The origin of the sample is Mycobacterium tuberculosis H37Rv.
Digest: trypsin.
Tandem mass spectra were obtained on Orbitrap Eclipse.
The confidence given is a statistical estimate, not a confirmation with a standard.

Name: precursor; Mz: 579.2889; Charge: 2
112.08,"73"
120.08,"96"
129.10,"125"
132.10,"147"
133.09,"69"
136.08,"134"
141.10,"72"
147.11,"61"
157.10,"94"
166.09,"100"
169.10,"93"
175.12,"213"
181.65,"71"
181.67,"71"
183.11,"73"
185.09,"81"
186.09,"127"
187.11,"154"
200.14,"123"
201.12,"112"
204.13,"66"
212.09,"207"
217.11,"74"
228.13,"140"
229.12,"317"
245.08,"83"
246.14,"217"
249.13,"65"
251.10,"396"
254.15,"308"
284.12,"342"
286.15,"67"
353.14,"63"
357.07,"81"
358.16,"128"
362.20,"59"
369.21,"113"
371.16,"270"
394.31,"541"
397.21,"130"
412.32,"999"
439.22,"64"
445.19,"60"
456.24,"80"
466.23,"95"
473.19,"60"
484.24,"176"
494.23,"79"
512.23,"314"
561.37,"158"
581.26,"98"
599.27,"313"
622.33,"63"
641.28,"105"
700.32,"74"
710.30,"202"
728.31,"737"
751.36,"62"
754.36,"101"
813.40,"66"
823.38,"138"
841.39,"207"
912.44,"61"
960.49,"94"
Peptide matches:
1. SPADLDELANL 99%
Molecular formula: C49H80N12O20
Precursor error: +1.8 ppm
Explained intensity: 46%
Cleavages seen: 8 of 10
From protein: Malonyl CoA-acyl carrier protein transacylase (fabD, P9WNG5)
Organism: Mycobacterium tuberculosis
Precursor neutral mass: 1156.563 Da
Peak annotations:
112.08,"73" "n/a"
120.08,"96" "n/a"
129.10,"125" "n/a"
132.10,"147" "y1"
133.09,"69" "n/a"
136.08,"134" "n/a"
141.10,"72" "n/a"
147.11,"61" "n/a"
157.10,"94" "a2"
166.09,"100" "n/a"
169.10,"93" "n/a"
175.12,"213" "n/a"
181.65,"71" "n/a"
181.67,"71" "n/a"
183.11,"73" "n/a"
185.09,"81" "b2"
186.09,"127" "n/a"
187.11,"154" "n/a"
200.14,"123" "n/a"
201.12,"112" "n/a"
204.13,"66" "n/a"
212.09,"207" "n/a"
217.11,"74" "n/a"
228.13,"140" "a3"
229.12,"317" "y2-NH3"
245.08,"83" "n/a"
246.14,"217" "y2"
249.13,"65" "n/a"
251.10,"396" "n/a"
254.15,"308" "n/a"
284.12,"342" "int(PAD)"
286.15,"67" "n/a"
353.14,"63" "b4-H2O"
357.07,"81" "n/a"
358.16,"128" "int(LDE)"
362.20,"59" "n/a"
369.21,"113" "n/a"
371.16,"270" "b4"
394.31,"541" "n/a"
397.21,"130" "int(PADL)"
412.32,"999" "n/a"
439.22,"64" "n/a"
445.19,"60" "n/a"
456.24,"80" "a5"
466.23,"95" "b5-H2O"
473.19,"60" "int(DLDE)"
484.24,"176" "b5"
494.23,"79" "n/a"
512.23,"314" "int(PADLD)"
561.37,"158" "n/a"
581.26,"98" "b6-H2O"
599.27,"313" "b6"
622.33,"63" "n/a"
641.28,"105" "int(PADLDE)"
700.32,"74" "a7"
710.30,"202" "b7-H2O"
728.31,"737" "b7"
751.36,"62" "n/a"
754.36,"101" "n/a"
813.40,"66" "a8"
823.38,"138" "b8-H2O"
841.39,"207" "b8"
912.44,"61" "b9"
960.49,"94" "n/a"